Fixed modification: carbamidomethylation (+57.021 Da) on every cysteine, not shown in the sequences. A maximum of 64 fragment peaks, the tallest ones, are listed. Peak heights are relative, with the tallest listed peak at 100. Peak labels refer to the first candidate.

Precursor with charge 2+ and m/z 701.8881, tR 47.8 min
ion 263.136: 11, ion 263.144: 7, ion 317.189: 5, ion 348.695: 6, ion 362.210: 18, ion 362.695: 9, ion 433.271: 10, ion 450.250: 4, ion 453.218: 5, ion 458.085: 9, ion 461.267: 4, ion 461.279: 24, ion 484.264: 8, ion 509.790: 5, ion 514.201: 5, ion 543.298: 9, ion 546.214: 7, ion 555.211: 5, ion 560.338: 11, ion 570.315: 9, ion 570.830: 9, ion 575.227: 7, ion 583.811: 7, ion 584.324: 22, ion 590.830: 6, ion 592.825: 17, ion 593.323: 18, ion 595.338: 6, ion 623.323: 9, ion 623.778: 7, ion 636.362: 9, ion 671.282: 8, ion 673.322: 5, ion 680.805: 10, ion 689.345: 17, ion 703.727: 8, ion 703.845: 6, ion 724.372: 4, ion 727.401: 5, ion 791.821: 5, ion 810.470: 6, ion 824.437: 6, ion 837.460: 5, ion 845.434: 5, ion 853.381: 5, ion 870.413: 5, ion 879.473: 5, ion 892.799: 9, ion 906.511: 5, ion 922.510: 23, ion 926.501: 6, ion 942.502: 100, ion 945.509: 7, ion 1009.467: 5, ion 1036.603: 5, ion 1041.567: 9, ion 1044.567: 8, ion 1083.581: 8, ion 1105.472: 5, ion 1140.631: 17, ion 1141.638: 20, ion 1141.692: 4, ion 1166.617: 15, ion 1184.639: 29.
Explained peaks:
689.35 → y7
845.43 → y8 +R
942.50 → y9 +P
1041.57 → y10 +V
1140.63 → y11 +V
570.83 → y11 2+
263.14 → b2 +YV
362.21 → b3 +V
461.28 → b4 +V
1083.58 → b10
1184.64 → b11 +T
592.83 → b11 2+
1166.62 → b11-H2O
583.81 → b11-H2O 2+
623.32 → internal-PRPNSA
593.32 → b11 2+ iso1
1141.64 → y11 iso1
Suggested sequence: YVVVPRPNSATIS - 0.99
Mods: none | Share of listed intensity explained: 50% | Peptide ends: one end was not made by the enzyme

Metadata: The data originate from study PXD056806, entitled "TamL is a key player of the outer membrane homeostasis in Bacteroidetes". Species: Flavobacterium johnsoniae. Conditions of this sample: medium: CYE medium. Protease: trypsin. Instrument used: timsTOF Pro.